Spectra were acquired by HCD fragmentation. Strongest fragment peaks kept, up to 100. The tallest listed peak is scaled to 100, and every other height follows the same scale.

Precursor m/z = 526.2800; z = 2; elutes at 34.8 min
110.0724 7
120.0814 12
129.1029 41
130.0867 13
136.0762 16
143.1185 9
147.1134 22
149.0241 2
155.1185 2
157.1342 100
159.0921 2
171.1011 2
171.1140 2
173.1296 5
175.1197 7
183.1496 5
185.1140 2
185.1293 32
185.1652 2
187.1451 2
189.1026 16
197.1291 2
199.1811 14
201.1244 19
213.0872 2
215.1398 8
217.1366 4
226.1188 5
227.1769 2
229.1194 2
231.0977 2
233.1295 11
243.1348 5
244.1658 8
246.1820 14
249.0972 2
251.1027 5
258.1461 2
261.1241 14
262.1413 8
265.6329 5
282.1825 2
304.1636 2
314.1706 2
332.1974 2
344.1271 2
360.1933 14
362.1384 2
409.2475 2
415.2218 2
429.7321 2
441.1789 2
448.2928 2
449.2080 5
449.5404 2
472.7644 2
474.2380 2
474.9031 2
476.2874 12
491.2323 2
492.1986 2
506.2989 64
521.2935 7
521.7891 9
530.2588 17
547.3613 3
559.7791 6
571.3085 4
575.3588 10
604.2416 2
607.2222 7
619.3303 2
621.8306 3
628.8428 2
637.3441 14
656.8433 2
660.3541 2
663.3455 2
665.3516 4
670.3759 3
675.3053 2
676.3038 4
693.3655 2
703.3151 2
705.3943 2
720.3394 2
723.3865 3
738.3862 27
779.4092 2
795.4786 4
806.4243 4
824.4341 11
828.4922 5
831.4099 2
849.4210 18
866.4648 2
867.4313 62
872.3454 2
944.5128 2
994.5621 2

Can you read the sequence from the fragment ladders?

The precursor's neutral mass is 1050.545 Da, given m/z 526.2800 and charge 2+.

y series, reading in from the C-terminus, initial value water plus a proton (19.018):
y1 147.1134: +128.0956 = K
y2 246.1820: +99.0686 = V
y3 409.2475: +163.0655 = Y
y4 506.2989: +97.0514 = P
y5 637.3441: +131.0452 = M
y6 738.3862: +101.0421 = T
y7 867.4313: +129.0451 = E
What remains between the final y ion and the whole peptide (MH+)? 184.12 = possibly A + L/I (order not shown)

b ions read from the N-terminal end; the starting point is a proton (1.007):
b2 185.1293: +184.1220 = possibly A + L/I (order not shown)
b3 314.1706: +129.0413 = E
b4 415.2218: +101.0512 = T

Reading, N- to C-terminus: <gap 184.1220>ETMPYVK (unresolved stretches are given as masses).

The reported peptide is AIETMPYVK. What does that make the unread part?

184.1220: AI, 184.121 by calculation
The whole peptide comes to 1050.542 Da, against 1050.545 measured.

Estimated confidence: 99%
What each peak is: y1 (147.1134) | y2 (246.1820) | y3 (409.2475) | y4 (506.2989) | y5 (637.3441) | y6 (738.3862) | y7 (867.4313) | b2 (185.1293) | b3 (314.1706) | b4 (415.2218) | y1-H2O (129.1029) | y1-NH3 (130.0867) | y7-H2O (849.4210) | a2 (157.1342) | int. ET-H2O (213.0872) | int. IE-CO (215.1398) | int. ET (231.0977) | int. PY-CO (233.1295) | int. IE (243.1348) | int. PY (261.1241) | int. ETM-H2O (344.1271) | int. PYV (360.1933) | int. ETM (362.1384) | int. MPYV (491.2323) | Y immonium (136.0762)